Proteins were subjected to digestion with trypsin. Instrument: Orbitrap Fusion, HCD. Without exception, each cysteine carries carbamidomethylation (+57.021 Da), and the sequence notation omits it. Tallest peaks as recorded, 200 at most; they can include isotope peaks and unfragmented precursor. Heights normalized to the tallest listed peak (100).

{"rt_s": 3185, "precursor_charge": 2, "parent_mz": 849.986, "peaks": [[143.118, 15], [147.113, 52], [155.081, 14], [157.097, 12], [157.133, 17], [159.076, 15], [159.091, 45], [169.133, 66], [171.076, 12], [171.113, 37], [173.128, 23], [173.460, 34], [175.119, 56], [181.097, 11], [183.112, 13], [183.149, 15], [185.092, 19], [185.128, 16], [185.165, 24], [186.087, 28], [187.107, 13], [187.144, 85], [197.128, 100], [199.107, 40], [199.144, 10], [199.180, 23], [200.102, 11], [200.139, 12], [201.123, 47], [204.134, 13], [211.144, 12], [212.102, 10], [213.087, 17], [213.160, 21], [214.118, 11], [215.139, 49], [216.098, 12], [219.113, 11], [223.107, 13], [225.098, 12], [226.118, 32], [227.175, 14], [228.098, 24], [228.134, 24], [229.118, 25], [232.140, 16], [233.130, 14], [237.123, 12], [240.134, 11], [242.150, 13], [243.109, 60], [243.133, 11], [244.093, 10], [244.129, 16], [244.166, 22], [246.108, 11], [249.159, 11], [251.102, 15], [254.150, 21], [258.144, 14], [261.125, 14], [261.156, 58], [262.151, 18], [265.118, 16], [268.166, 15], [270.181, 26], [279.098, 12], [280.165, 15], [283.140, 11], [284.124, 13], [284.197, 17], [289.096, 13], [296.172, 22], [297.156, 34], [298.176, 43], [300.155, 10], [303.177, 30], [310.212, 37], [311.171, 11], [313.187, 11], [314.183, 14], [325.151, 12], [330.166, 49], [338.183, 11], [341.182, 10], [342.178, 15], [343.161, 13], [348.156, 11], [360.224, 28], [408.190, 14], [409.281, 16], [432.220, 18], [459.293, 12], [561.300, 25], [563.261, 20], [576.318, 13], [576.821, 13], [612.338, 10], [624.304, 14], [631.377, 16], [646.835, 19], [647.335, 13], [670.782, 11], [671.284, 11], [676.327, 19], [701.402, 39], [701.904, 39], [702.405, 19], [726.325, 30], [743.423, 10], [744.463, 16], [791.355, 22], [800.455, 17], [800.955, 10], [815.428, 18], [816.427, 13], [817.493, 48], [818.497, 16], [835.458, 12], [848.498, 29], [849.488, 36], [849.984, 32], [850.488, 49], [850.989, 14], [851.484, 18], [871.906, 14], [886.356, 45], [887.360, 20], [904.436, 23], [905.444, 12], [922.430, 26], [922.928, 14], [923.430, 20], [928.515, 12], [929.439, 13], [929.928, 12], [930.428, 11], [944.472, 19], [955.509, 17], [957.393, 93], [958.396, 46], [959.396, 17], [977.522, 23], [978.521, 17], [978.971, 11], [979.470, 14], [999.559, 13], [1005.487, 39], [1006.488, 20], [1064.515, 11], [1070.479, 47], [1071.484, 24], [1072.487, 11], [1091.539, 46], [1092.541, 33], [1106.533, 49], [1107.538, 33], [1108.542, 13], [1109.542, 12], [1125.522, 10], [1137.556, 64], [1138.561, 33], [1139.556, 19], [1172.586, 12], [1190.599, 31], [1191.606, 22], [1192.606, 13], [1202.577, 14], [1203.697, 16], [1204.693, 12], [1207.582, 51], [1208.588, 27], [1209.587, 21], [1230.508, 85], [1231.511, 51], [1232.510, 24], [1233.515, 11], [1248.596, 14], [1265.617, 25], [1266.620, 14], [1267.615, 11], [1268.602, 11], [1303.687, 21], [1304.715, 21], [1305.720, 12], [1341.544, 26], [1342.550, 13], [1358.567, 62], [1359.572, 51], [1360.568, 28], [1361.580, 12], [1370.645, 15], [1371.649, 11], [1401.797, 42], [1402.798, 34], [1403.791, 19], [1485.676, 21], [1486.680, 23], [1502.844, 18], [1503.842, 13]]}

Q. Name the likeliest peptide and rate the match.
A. VPTPTGSTTILTAVVNK - 0.99

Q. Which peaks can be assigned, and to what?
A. [(197.128, "b2"), (169.133, "a2"), (261.156, "y2"), (147.113, "y1"), (850.488, "prec²⁺ isotope"), (298.176, "b3"), (1401.797, "y14"), (701.904, "y14²⁺ isotope"), (701.402, "y14²⁺"), (1402.798, "y14 isotope"), (849.984, "prec²⁺"), (360.224, "y3"), (270.181, "a3"), (1403.791, "y14 2nd isotope"), (702.405, "y14²⁺ 2nd isotope"), (851.484, "prec²⁺ 3rd isotope"), (1502.844, "y15"), (800.455, "y16²⁺"), (955.509, "b10"), (1203.697, "y12"), (244.129, "y2-NH3"), (631.377, "y6"), (744.463, "y7"), (280.165, "b3-H2O"), (850.989, "prec²⁺ 2nd isotope"), (1503.842, "y15 isotope"), (1204.693, "y12 isotope"), (459.293, "y4"), (800.955, "y16²⁺ isotope")]
Further peaks fit a co-eluting peptide: ANGVQCLACYMEAGR, charge 2, m/z 850.37; its peaks: y1 175.119, b2 186.087, y2 232.140, b3 243.109, y3 303.177, b4 342.178, y4 432.220, y5 563.261, y6 726.325, y7 886.356, y8 957.393, y9 1070.479, y10 1230.508, y11 1358.567